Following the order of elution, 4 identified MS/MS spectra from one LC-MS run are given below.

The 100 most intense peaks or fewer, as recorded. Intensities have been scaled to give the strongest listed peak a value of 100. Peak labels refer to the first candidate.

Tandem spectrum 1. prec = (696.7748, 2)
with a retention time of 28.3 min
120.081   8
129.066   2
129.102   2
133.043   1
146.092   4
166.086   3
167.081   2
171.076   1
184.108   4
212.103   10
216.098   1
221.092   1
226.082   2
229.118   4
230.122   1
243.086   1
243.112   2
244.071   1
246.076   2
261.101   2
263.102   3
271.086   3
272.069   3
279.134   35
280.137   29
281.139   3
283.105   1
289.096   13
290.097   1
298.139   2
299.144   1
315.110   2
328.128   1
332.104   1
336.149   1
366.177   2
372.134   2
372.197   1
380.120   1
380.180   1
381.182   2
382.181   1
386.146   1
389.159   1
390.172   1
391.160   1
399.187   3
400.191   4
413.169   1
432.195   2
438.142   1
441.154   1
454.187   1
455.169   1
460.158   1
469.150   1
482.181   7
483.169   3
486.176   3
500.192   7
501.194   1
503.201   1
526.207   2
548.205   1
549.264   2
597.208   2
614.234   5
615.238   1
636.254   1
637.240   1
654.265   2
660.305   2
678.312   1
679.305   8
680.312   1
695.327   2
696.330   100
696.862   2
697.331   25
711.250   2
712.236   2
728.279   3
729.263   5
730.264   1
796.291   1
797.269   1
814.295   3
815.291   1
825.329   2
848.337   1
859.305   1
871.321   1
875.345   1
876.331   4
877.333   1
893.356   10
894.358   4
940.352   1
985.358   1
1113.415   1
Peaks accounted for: 166.086 = y1 | 893.356 = y8 | 289.096 = b2 | 386.146 = b3 | 500.192 = b4 | 654.265 = b6 | 814.295 = b7 | 871.321 = b8 | 985.358 = b9 | 1113.415 = b10 | 263.102 = y2-NH3 | 391.160 = y3-NH3 | 876.331 = y8-NH3 | 271.086 = b2-H2O | 272.069 = b2-NH3 | 482.181 = b4-H2O | 483.169 = b4-NH3 | 636.254 = b6-H2O | 637.240 = b6-NH3 | 797.269 = b7-NH3 | 261.101 = a2 | 315.110 = int. PGC(cam) | 332.104 = int. C(cam)GN | 366.177 = int. PNPG | 372.134 = int. C(cam)PN | 460.158 = int. C(cam)GNQ | 486.176 = int. PGC(cam)GN | 526.207 = int. PNPGC(cam) | 614.234 = int. PGC(cam)GNQ | 120.081 = imm F | 133.043 = imm C(cam) | 290.097 = b2 iso1 | 501.194 = b4 iso1 | 615.238 = int. PGC(cam)GNQ iso1 | 815.291 = b7 iso1 | 877.333 = y8-NH3 iso1 | 894.358 = y8 iso1
Peptide matches:
* QC(cam)PNPGC(cam)GNQNF (prob. 99%)
Molecular formula: C55H81N19O20S2
Cleavages seen: 9 of 11

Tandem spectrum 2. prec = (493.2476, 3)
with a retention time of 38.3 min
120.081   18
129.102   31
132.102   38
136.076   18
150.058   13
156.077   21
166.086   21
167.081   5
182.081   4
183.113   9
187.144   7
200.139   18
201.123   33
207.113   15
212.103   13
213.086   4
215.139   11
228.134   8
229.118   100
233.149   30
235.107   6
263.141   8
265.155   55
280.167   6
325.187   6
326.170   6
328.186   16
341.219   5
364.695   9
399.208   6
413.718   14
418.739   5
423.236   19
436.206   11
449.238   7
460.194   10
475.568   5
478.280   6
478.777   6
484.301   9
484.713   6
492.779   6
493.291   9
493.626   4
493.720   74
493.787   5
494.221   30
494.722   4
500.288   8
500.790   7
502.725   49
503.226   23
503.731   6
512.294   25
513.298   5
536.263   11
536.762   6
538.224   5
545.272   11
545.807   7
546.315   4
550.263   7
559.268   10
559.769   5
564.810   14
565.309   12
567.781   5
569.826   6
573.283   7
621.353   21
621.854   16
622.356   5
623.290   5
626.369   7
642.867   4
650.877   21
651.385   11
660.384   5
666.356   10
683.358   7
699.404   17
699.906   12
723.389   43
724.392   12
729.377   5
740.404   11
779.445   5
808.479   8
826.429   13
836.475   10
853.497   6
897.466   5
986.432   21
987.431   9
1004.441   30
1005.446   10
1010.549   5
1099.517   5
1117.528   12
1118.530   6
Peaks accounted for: 132.102 = y1 | 233.149 = y2 | 1004.441 = b9 | 502.725 = b9++ | 1117.528 = b10 | 559.268 = b10++ | 623.290 = b11++ | 215.139 = y2-H2O | 436.206 = b8-H2O++ | 986.432 = b9-H2O | 1099.517 = b10-H2O | 550.263 = b10-H2O++ | 503.226 = b9++ iso1 | 503.731 = b9++ iso2 | 559.769 = b10++ iso1 | 987.431 = b9-H2O iso1 | 1005.446 = b9 iso1 | 1118.530 = b10 iso1
Peptide matches:
* ESLHHGLDDIQTL (prob. 90%)
Molecular formula: C63H100N18O23
Cleavages seen: 4 of 12

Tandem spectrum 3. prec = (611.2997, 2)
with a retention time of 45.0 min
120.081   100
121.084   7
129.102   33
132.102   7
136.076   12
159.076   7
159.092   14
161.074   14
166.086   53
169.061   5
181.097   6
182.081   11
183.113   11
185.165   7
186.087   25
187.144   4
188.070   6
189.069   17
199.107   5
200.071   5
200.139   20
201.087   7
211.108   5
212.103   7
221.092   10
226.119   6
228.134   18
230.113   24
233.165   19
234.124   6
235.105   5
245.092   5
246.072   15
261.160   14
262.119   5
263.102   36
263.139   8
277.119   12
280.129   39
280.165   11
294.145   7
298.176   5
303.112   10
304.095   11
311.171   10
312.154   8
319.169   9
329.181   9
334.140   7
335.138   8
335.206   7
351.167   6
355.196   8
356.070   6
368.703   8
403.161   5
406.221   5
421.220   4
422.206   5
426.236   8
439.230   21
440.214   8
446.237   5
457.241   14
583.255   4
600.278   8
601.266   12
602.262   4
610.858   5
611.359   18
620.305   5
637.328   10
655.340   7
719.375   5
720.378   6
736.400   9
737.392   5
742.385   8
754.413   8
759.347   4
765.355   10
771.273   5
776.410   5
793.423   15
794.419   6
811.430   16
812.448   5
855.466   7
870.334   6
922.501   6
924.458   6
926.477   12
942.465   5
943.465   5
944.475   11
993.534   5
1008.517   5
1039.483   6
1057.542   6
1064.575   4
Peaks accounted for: 166.086 = y1 | 280.129 = y2 | 765.355 = y7 | 228.134 = b2 | 329.181 = b3 | 457.241 = b4 | 655.340 = b6 | 754.413 = b7 | 811.430 = b8 | 942.465 = b9 | 262.119 = y2-H2O | 263.102 = y2-NH3 | 211.108 = b2-NH3 | 311.171 = b3-H2O | 312.154 = b3-NH3 | 439.230 = b4-H2O | 440.214 = b4-NH3 | 637.328 = b6-H2O | 736.400 = b7-H2O | 793.423 = b8-H2O | 924.458 = b9-H2O | 1039.483 = b10-NH3 | 200.139 = a2 | 161.074 = int. GM-CO | 181.097 = int. PT-H2O | 189.069 = int. GM | 199.107 = int. PT | 212.103 = int. TQ-H2O | 226.119 = int. QP | 230.113 = int. TQ | 280.165 = int. PTV-H2O | 298.176 = int. PTV | 303.112 = int. GMN | 355.196 = int. PTVG | 426.236 = int. VTQP | 600.278 = int. PTVGMN | 120.081 = imm F | 121.084 = imm F iso1 | 943.465 = b9 iso1
Peptide matches:
* QVTQPTVGMNF (prob. 99%)
Molecular formula: C53H84N14O17S
Cleavages seen: 8 of 10

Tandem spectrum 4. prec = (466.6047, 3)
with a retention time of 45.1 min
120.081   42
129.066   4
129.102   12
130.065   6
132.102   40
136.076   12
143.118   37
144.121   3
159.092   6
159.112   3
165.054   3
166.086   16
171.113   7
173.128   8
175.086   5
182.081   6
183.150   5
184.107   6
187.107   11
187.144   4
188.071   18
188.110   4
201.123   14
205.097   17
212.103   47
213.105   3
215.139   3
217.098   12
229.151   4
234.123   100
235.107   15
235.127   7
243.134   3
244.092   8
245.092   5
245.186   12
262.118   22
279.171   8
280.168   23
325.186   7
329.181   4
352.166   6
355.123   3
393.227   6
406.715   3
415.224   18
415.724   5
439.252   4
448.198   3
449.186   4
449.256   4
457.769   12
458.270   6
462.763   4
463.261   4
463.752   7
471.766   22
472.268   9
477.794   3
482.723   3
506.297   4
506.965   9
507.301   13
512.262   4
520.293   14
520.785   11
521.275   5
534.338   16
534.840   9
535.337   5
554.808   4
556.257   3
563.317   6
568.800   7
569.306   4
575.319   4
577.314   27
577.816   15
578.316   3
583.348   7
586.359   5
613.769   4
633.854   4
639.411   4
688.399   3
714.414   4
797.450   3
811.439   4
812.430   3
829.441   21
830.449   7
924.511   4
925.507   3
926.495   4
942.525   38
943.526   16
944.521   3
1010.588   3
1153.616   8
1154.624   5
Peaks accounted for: 132.102 = y1 | 245.186 = y2 | 129.102 = b2++ | 586.359 = b5 | 714.414 = b7 | 829.441 = b8 | 415.224 = b8++ | 942.525 = b9 | 471.766 = b9++ | 520.293 = b10++ | 1153.616 = b11 | 577.314 = b11++ | 633.854 = b12++ | 439.252 = y4-NH3 | 406.715 = b8-NH3++ | 924.511 = b9-H2O | 462.763 = b9-H2O++ | 568.800 = b11-NH3++ | 244.092 = int. GAD | 325.186 = int. LPN | 415.724 = b8++ iso1 | 463.261 = b9-H2O++ iso1 | 472.268 = b9++ iso1 | 569.306 = b11-NH3++ iso1 | 577.816 = b11++ iso1 | 578.316 = b11++ iso2 | 830.449 = b8 iso1 | 925.507 = b9-H2O iso1 | 943.526 = b9 iso1 | 1154.624 = b11 iso1
Peptide matches:
* KKSLEGADLPNLL (prob. 99%)
Molecular formula: C62H108N16O20
Cleavages seen: 8 of 12

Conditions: Sample from Homo sapiens. The study asks whether arginines in the RG-rich regions of the human RNA-binding protein PRRC2B are methylated. HA-tagged PRRC2B was immunoprecipitated from transfected HEK 293T cells, digested with chymotrypsin and analysed by LC-MS/MS to map methylated arginines. Conditions of this sample: strain: HEK 293T; extract: chymotrypsin digest. Proteolysis was carried out with chymotrypsin. MS2 spectra: HCD, acquired on Q Exactive.